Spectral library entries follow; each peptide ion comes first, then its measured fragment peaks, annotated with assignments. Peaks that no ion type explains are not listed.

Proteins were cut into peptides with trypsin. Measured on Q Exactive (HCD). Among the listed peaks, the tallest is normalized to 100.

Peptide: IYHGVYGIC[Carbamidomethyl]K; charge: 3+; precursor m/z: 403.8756
ion 84.0813: 15 immonium K-NH3
ion 86.0969: 100 immonium L/I
ion 110.0715: 28 immonium H
ion 129.1022: 21 y1-H2O
ion 130.0860: 8 y1-NH3
ion 133.0429: 22 immonium C(cam)
ion 136.0756: 81 immonium Y
ion 147.1126: 16 y1
ion 249.1590: 3 a2
ion 289.1313: 8 y2-H2O
ion 290.1148: 7 y2-NH3
ion 294.1562: 4 HGV internal
ion 307.1429: 45 y2
ion 331.1435: 3 GIC[Carbamidomethyl] internal
ion 358.1502: 8 YHG internal
ion 377.1838: 3 GVYG internal
ion 414.2128: 5 b3
ion 420.2284: 5 y3
ion 457.2177: 5 YHGV internal
ion 467.2332: 11 y8++
ion 471.2349: 9 b4
ion 477.2478: 23 y4
ion 542.3079: 5 a5
ion 570.3009: 6 b5
ion 640.3088: 9 y5
ion 796.4008: 11 y7
Reliability: firm

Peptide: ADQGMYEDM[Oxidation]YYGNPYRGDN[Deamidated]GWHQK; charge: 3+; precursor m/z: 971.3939
ion 257.1606: 31 y2-H2O
ion 258.1441: 38 y2-NH3
ion 275.1703: 20 y2
ion 301.1137: 29 DQG internal
ion 315.1294: 14 b3
ion 317.1270: 14 QGM internal
ion 354.1419: 16 b4-H2O
ion 372.1515: 39 b4
ion 381.1676: 15 GWH internal
ion 408.1416: 14 YED internal
ion 412.2289: 46 y3
ion 485.1791: 11 b5-H2O
ion 503.1901: 23 b5
ion 509.2261: 12 GWHQ internal
ion 655.3293: 100 y5
ion 679.8159: 23 y11++
ion 704.2991: 16 PYRGDN[Deamidated] internal
ion 765.3454: 25 y13++
ion 770.3578: 53 y6
ion 846.8828: 24 y14++
ion 928.4048: 19 y15++
ion 993.4271: 10 y16-NH3++
ion 1001.9225: 19 y16++
ion 1027.4401: 14 y17-CH4SO++
ion 1027.9385: 20 y17-CH4SO++ iso1
ion 1050.9412: 14 y17-NH3++
ion 1059.4352: 15 y17++
ion 1091.9637: 15 y18-CH4SO++
ion 1115.4667: 15 y18-NH3++
ion 1123.9572: 15 y18++
ion 1205.4902: 30 y19++
ion 1267.5176: 25 y21-CH4SO++
ion 1299.5316: 13 y21++
ion 1358.6089: 16 y11
ion 1529.6588: 12 y13
Reliability: firm